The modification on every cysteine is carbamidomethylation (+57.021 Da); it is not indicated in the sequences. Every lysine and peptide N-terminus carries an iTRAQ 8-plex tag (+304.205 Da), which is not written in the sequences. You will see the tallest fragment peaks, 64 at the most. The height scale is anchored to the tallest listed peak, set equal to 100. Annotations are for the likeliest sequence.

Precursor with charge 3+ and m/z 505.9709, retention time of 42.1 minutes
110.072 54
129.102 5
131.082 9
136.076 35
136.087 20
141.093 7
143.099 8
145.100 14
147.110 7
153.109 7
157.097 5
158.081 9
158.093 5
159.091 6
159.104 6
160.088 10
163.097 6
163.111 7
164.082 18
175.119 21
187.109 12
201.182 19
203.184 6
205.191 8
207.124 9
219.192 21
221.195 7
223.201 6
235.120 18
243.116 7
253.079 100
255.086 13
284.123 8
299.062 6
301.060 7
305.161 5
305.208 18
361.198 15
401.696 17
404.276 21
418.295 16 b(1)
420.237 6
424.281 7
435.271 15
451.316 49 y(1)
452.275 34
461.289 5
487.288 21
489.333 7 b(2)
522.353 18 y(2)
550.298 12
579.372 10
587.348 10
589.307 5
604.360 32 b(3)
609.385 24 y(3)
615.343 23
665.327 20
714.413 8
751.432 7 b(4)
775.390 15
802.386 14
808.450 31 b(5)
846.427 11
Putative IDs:
1) LADFGVSAK	high
Elemental formula: C55[13C]14H114N16[15N]2O19; Mass error: -0.6 ppm; Protein's organism: Penaeus vannamei; Precursor neutral mass: 1514.891 Da; Order not shown by the fragments: none

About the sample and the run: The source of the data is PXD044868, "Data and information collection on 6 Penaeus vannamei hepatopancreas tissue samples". This one is from Penaeus vannamei. Experimental condition: material: hepatopancreas; treatment: white spot syndrome virus infection; time: 12 h post infection. Digest: trypsin. Acquisition instrument: Q Exactive HF.